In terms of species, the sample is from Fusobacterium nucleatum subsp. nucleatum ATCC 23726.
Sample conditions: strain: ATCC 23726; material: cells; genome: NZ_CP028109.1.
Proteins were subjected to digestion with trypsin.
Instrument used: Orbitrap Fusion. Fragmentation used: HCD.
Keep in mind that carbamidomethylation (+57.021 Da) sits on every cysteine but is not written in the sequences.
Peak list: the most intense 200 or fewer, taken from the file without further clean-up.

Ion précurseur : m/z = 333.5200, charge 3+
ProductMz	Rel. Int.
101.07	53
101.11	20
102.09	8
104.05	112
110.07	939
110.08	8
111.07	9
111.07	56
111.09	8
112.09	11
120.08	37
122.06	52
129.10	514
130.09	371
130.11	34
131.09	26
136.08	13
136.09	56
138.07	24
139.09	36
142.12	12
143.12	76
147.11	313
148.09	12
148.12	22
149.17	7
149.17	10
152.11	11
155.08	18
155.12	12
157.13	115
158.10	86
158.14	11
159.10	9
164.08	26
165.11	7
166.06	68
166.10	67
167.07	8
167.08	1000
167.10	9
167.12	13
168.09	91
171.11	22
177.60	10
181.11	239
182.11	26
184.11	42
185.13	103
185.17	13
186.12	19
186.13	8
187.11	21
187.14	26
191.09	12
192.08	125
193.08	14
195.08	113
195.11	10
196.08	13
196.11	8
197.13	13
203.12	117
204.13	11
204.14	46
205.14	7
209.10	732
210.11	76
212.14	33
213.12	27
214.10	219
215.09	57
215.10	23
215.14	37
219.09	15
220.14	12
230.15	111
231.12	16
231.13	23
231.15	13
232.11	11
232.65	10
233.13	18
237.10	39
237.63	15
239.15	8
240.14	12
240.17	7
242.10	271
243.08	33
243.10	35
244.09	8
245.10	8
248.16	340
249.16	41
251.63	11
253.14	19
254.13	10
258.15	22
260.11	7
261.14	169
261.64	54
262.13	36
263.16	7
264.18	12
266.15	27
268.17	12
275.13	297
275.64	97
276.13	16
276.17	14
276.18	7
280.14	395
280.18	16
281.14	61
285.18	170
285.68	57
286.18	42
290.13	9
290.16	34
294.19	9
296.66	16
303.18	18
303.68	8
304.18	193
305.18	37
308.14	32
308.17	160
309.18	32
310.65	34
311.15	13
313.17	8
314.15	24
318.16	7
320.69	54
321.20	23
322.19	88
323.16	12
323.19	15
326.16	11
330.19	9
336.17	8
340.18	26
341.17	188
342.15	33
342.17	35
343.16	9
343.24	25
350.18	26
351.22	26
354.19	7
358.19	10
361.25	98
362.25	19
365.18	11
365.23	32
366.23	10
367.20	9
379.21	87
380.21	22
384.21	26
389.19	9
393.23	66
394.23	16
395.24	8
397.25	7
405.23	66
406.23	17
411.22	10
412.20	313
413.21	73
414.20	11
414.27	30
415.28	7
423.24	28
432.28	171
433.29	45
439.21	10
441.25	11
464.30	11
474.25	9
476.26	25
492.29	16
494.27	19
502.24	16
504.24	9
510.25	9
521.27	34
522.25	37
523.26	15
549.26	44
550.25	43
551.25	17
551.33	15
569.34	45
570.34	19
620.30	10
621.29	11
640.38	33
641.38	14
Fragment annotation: 147.11 [y(1)] | 248.16 [y(2)] | 361.25 [y(3)] | 432.28 [y(4)] | 569.34 [y(5)] | 285.18 [y(5)(2+)] | 640.38 [y(6)] | 320.69 [y(6)(2+)] | 260.11 [b(2)] | 129.10 [y(1)-H2O] | 130.09 [y(1)-NH3] | 230.15 [y(2)-H2O] | 231.13 [y(2)-NH3] | 343.24 [y(3)-H2O] | 414.27 [y(4)-H2O] | 551.33 [y(5)-H2O] | 276.17 [y(5)-H2O(2+)] | 242.10 [b(2)-H2O] | 243.08 [b(2)-NH3] | 341.17 [b(3)-H2O] | 342.15 [b(3)-NH3] | 412.20 [b(4)-H2O] | 549.26 [b(5)-H2O] | 550.25 [b(5)-NH3] | 275.13 [b(5)-H2O(2+)] | 620.30 [b(6)-H2O] | 621.29 [b(6)-NH3] | 310.65 [b(6)-H2O(2+)] | 101.07 [a(1)] | 232.11 [a(2)] | 143.12 [int VA-CO] | 157.13 [int AL-CO] | 171.11 [int VA] | 181.11 [int AH-CO] | 185.13 [int AL] | 187.14 [int LT-CO] | 197.13 [int LT-H2O] | 203.12 [int MV-CO] | 209.10 [int AH] | 215.14 [int LT] | 231.12 [int MV] | 268.17 [int ALT-H2O] | 280.14 [int AHA] | 286.18 [int ALT] | 308.17 [int VAH] | 322.19 [int HAL] | 379.21 [int VAHA] | 393.23 [int AHAL] | 423.24 [int HALT] | 439.21 [int MVAH] | 101.11 [K immonium] | 104.05 [M immonium] | 110.07 [H immonium] | 111.07 [H immonium+i] | 130.11 [y(1)-H2O+i] | 131.09 [y(1)-NH3+i] | 148.12 [y(1)+i] | 158.14 [int AL-CO+i] | 182.11 [int AH-CO+i] | 186.13 [int AL+i] | 204.13 [int MV-CO+i] | 210.11 [int AH+i] | 231.15 [y(2)-H2O+i] | 243.10 [b(2)-H2O+i] | 249.16 [y(2)+i] | 275.64 [b(5)-H2O(2+)+i] | 281.14 [int AHA+i] | 285.68 [y(5)(2+)+i] | 309.18 [int VAH+i] | 311.15 [b(6)-H2O(2+)+i] | 321.20 [y(6)(2+)+i] | 323.19 [int HAL+i] | 342.17 [b(3)-H2O+i] | 343.16 [b(3)-NH3+i] | 362.25 [y(3)+i] | 380.21 [int VAHA+i] | 394.23 [int AHAL+i] | 413.21 [b(4)-H2O+i] | 415.28 [y(4)-H2O+i] | 433.29 [y(4)+i] | 551.25 [b(5)-NH3+i] | 570.34 [y(5)+i] | 641.38 [y(6)+i]
Peptide candidates:
  QMVAHALTK | 99%
Modifications: none | Formula: C43H75N13O12S | Monoisotopic mass: 997.5379 Da | Matched intensity: 67% | Bonds covered: 7 of 8 | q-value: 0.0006 | From protein: Acyl-CoA dehydrogenase, C-terminal domain protein (acdA, D5REL3) | Location: 295-303 | Species: Fusobacterium nucleatum | Observed mass: 997.538 Da | Order not fixed by the main ion series: Q1-M2